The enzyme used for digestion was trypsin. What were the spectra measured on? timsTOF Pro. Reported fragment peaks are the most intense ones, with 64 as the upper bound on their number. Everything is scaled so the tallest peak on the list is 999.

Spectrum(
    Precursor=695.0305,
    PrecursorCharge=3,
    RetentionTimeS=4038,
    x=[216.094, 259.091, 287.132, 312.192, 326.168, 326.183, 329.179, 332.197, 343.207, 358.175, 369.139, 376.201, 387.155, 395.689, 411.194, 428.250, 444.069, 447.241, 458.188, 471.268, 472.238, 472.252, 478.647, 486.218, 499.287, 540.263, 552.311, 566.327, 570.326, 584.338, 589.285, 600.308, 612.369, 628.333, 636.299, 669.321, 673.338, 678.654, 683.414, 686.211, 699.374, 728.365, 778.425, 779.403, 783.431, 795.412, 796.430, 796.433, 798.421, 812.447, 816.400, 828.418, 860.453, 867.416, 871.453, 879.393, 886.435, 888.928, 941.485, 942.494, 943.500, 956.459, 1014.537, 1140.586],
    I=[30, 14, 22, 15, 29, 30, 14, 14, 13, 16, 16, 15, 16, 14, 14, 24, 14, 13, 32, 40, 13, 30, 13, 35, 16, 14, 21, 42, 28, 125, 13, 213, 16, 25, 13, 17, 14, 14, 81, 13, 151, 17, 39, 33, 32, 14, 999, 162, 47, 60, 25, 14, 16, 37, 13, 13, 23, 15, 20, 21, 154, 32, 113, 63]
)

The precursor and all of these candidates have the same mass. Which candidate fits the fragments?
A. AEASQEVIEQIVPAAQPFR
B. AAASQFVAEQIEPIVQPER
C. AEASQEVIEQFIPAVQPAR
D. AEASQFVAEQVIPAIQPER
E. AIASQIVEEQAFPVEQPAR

The answer is AIASQIVEEQAFPVEQPAR, option E. The b and y ions that match come to 2 for A, 1 for B, 5 for C, 0 for D and 13 for E.

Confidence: confident
Matched peaks:
259.091,internal-EE
287.132,internal-ASQ
326.168,internal-PVE
326.183,y3-17
329.179,internal-SQI
343.207,y3
428.250,internal-SQIV
458.188,internal-EEQA
471.268,y4
472.252,y8(2+)
486.218,internal-VEEQ
566.327,b6-18
584.338,b6
600.308,y5
683.414,b7
699.374,y6
778.425,y7-18
779.403,y7-17
795.412,b8-17
796.430,y7
812.447,b8
941.485,b9
942.494,b9 isotope
943.500,y8
1014.537,y9
1140.586,b11